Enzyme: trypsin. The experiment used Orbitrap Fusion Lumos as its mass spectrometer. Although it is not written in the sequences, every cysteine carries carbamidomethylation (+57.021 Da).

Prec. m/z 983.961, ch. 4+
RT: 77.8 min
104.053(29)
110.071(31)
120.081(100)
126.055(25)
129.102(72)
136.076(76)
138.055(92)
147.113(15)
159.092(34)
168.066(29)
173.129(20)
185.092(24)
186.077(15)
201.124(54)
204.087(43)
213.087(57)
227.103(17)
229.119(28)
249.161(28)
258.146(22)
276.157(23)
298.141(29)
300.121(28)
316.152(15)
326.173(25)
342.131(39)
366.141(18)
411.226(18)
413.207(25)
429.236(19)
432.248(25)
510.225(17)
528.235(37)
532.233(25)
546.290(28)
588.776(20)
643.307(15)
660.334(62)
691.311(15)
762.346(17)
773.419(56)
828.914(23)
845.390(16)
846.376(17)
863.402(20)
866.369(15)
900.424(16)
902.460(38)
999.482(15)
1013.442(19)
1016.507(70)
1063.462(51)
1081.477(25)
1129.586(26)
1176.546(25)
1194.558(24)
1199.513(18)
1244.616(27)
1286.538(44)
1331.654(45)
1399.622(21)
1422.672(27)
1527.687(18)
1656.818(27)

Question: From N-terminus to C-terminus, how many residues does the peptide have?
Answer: The peptide is 36 residues long.

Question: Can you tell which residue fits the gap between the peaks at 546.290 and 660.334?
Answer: Observed difference: 114.044. Matching residue: asparagine (N). Residue mass: 114.043.

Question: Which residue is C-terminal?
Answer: K = lysine.

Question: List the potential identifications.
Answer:
  YLGNQDATMSILDISMMTGFSPDLSDLNELNNGVEK	0.99

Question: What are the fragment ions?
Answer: y1 = 147.113, y2 = 276.157, y4 = 432.248, y5 = 546.290, y6 = 660.334, y7 = 773.419, y8 = 902.460, y9 = 1016.507, y10 = 1129.586, y11 = 1244.616, y12 = 1331.654, y15 = 1656.818, y15++ = 828.914, b6 = 691.311, b7 = 762.346, b8 = 863.402, b10 = 1081.477, b11 = 1194.558, b13 = 1422.672, y1-H2O = 129.102, y2-H2O = 258.146, y6-NH3 = 643.307, y9-NH3 = 999.482, b8-H2O = 845.390, b8-NH3 = 846.376, b10-H2O = 1063.462, b11-H2O = 1176.546, a2 = 249.161, SI-CO internal = 173.129, SP internal = 185.092, SI internal = 201.124, PD internal = 213.087, LD internal = 229.119, DIS-H2O internal = 298.141, SPD internal = 300.121, DIS internal = 316.152, PDL internal = 326.173, SPDL internal = 413.207, SILD internal = 429.236, PDLSD internal = 528.235, imm M = 104.053, imm F = 120.081, imm Y = 136.076

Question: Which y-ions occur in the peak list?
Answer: y1, y2, y4, y5, y6, y7, y8, y9, y10, y11, y12 and y15.

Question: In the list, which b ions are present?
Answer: b6, b7, b8, b10, b11 and b13.

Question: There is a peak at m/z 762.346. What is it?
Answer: The ion observed at m/z 762.346 is b7. It represents the first 7 residues (YLGNQDA), charge 1+.